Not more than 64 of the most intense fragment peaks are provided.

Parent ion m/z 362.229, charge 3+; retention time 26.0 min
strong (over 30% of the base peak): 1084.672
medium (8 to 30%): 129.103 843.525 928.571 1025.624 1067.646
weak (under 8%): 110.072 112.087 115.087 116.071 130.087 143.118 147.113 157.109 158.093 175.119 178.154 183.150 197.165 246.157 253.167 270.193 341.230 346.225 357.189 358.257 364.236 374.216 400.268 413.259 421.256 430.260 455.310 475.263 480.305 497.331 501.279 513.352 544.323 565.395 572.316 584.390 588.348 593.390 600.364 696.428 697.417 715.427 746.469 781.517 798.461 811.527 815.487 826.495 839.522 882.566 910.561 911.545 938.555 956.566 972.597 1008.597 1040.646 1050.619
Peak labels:
175.119 y1 +R
246.157 y2 +A
374.216 y3 +Q
475.263 y4 +T
588.348 y5 +L
815.487 y7 +AR
928.571 y8 +L
270.193 b2 +RL
341.230 b3 +A
497.331 b4 +R
839.522 b7 +LTQ
910.561 b8 +A
157.109 y1-H2O
158.093 y1-NH3
357.189 y3-NH3
798.461 y7-NH3
911.545 y8-NH3
253.167 b2-NH3
480.305 b4-NH3
593.390 b5-NH3
811.527 a7
882.566 a8
1084.672 precursor
112.087 imm. R-NH3
Peptide call: RLARLTQAR
Match confidence: confident
Next best: nothing close
Modifications: none
Elemental formula: C45H85N19O12
Bonds covered: 8 of 8
Protein match: Interferon-induced GTP-binding protein Mx1 (MX1, P20591)
Location: 646-654
Protein's organism: Homo sapiens
Neutral mass: 1083.665 Da
Residues whose order the peaks leave open: none

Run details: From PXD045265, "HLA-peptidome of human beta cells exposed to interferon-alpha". This sample is of Homo sapiens origin. Immunopeptidomics of the human ECN90 beta-cell line, resting or exposed to interferon-alpha, to see how the cytokine changes the HLA class I peptide repertoire. Only interferon-alpha-treated runs are present in this subset, with biological replicates split into odd and even HPLC fractions. Recorded for this sample: strain: ECN90 beta-cell line; material: pancreatic beta cells; treatment: interferon-alpha; fraction: even HPLC fractions pool. No protease was added before measurement. Run on Q Exactive HF.